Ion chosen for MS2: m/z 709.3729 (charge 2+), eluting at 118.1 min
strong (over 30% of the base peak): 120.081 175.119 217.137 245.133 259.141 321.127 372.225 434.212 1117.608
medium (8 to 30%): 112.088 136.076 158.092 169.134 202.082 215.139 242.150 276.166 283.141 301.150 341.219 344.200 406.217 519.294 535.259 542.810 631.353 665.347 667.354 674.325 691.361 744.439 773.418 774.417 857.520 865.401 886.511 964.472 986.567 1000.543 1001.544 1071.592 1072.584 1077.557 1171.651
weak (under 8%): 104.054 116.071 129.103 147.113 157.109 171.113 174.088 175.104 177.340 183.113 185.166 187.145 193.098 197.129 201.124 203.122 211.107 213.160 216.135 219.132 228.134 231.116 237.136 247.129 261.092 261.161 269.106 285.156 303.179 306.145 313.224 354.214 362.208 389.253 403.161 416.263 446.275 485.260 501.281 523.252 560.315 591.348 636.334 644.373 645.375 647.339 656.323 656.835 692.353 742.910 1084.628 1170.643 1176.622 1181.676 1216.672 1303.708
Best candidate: NSVMELIANGTLR 0.90
Calculated mass: 1416.7395 Da; Mass error: -5.8 ppm; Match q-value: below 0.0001; Measured neutral mass: 1416.731 Da; Order taken from the database: T11-L12
Peak annotations: 175.12 is y1 +R | 389.25 is y3 +TL | 446.28 is y4 +G | 560.32 is y5 +N | 631.35 is y6 +A | 744.44 is y7 +I | 857.52 is y8 +L | 986.57 is y9 +E | 1117.61 is y10 +M | 1216.67 is y11 +V | 1303.71 is y12 +S | 202.08 is b2 +NS | 301.15 is b3 +V | 674.33 is b6 +MEL | 157.11 is y1-H2O | 158.09 is y1-NH3 | 372.23 is y3-NH3 | 283.14 is b3-H2O | 174.09 is a2 | 104.05 is immonium M | 112.09 is immonium R-NH3
Looks chimeric with: GALVIVNDLGGDFK (2+), giving 147.11 is y1 | 242.15 is b3 | 341.22 is b4 | 523.25 is y5 | 636.33 is y6 | 964.47 is y9 | 1077.56 is y10 | 1176.62 is y11

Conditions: This one is from Mus musculus. The protein sample was treated with trypsin for digestion. Measured on Q Exactive Plus (HCD).